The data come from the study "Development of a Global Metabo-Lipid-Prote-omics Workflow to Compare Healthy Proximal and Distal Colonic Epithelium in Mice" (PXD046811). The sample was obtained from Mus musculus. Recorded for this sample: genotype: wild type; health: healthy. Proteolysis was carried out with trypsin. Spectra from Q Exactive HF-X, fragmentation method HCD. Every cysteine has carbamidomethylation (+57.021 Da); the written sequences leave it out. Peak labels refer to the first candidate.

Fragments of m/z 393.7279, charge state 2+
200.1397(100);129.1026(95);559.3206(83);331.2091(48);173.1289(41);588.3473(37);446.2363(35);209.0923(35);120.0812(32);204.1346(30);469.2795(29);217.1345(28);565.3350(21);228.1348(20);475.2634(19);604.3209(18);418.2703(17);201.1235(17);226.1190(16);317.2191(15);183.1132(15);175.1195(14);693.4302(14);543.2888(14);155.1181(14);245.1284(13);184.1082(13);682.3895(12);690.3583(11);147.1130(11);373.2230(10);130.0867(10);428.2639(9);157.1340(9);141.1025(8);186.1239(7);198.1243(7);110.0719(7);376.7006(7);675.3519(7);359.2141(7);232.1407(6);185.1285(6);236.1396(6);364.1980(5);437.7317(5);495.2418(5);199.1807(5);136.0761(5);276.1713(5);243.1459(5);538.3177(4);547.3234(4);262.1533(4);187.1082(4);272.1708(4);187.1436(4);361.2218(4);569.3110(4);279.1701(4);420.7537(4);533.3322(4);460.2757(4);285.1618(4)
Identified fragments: 175.1195 y1 +R, 232.1407 y2 +G, 331.2091 y3 +V, 446.2363 y4 +D, 559.3206 y5 +I, 228.1348 b2 +NI, 200.1397 a2
ID: NIIDVGR
How sure: very high
Other possibilities: nothing close
Molecular formula: C33H59N11O11; Monoisotopic mass: 785.4396 Da; Precursor error: +2.2 ppm; Intensity explained: 29%; Backbone bonds with an ion: 5 of 6; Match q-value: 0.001; Organism: Mus musculus; Precursor neutral mass: 785.441 Da